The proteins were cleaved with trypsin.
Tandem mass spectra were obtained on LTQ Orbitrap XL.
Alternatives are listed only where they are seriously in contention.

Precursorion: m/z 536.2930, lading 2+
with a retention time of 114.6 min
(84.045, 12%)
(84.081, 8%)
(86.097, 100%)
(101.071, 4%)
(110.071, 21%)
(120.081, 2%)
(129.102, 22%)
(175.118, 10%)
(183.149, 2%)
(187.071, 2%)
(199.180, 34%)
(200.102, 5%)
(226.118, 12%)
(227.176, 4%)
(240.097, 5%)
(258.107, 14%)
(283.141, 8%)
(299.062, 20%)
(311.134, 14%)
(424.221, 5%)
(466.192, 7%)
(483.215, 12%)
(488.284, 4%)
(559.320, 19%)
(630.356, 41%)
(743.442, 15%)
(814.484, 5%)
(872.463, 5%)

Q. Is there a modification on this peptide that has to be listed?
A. No.

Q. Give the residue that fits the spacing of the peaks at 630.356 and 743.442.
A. A difference of 113.086 is observed; it matches leucine or isoleucine (L/I), residue mass 113.084.

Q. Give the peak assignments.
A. E-H2O immonium 84.05, L/I immonium 86.10, y1 175.12, b2 187.07, internal-GAA 200.10, b3-H2O 240.10, b3 258.11, b4-H2O 311.13, b5-H2O 424.22, y4 488.28, y5 559.32, y6 630.36, y7 743.44, y8 814.48

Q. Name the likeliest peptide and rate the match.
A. EGAALAALAER
Confidence: confident

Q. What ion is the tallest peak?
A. At m/z 86.097 the ion is L/I immonium, which denotes the immonium ion of leucine or isoleucine.

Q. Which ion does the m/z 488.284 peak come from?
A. What appears at m/z 488.284 is y4, namely the last 4 residues (LAER), charge 1+.